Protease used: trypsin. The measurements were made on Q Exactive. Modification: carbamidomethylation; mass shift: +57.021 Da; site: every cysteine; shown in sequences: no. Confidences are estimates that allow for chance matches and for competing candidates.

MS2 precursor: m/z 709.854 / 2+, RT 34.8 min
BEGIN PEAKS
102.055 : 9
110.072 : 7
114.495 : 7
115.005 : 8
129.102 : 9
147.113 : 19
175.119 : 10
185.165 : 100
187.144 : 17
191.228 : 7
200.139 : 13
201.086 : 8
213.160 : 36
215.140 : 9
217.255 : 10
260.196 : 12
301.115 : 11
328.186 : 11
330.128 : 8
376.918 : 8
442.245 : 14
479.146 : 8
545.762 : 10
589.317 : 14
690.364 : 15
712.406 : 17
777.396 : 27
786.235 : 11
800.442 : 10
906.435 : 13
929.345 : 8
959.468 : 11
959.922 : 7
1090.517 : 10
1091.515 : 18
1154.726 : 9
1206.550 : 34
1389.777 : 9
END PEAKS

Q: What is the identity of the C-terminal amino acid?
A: Lysine, symbol K.

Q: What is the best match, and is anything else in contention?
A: LVDGQESTAEEIK
Certainty: 0.99

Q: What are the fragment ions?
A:
- E immonium, 102.055
- y1-H2O, 129.102
- y1, 147.113
- a2, 185.165
- internal AE, 201.086
- b2, 213.160
- y2, 260.196
- internal DGQ, 301.115
- b3, 328.186
- internal AEE, 330.128
- y5, 589.317
- y6, 690.364
- y7, 777.396
- y8, 906.435
- y10, 1091.515
- y11, 1206.550

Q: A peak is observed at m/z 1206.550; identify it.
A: It is y11 at m/z 1206.550: the last 11 residues (DGQESTAEEIK), charge 1+.

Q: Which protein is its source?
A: Medium-chain acyl-CoA ligase ACSF2, mitochondrial (ACSF2, A0A671YHJ5), residues 552 to 564.